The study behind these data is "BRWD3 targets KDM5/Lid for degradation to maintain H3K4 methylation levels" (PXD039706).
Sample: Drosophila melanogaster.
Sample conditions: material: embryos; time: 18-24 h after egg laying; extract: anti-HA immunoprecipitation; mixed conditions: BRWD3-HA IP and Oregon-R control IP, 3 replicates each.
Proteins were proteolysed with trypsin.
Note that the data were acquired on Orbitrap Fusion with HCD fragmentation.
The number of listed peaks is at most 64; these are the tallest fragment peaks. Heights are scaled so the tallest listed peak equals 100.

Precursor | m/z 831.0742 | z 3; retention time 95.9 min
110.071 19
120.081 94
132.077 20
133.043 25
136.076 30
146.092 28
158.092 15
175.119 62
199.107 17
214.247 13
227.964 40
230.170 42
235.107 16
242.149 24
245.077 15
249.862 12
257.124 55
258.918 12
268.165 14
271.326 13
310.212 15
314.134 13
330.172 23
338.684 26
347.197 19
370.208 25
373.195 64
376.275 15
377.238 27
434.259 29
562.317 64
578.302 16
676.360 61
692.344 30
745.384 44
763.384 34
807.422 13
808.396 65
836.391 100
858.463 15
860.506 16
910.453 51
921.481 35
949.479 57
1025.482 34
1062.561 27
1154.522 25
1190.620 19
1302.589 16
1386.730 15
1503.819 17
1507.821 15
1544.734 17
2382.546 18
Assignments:
mz,ion
120.081,imm(F)
133.043,imm(C(cam))
158.092,y1-17
175.119,y1
230.170,tag ion
242.149,internal IQ
245.077,internal ED
257.124,internal ANA
377.238,b1
434.259,b2
562.317,b3
578.302,y5
676.360,b4
692.344,y6
763.384,y7
808.396,a5
836.391,b5
910.453,y8
921.481,a6
949.479,b6
1025.482,y9
1062.561,b7
1154.522,y10
1190.620,b8
Putative peptide: (tmt)-FGQNC(cam)LIQFEDFANANAFR
Confidence in the match: 99%
Modified residues: a TMT 6/10/11-plex tag on the N-terminus and carbamidomethylation on C5
Order taken from the database: A15-F18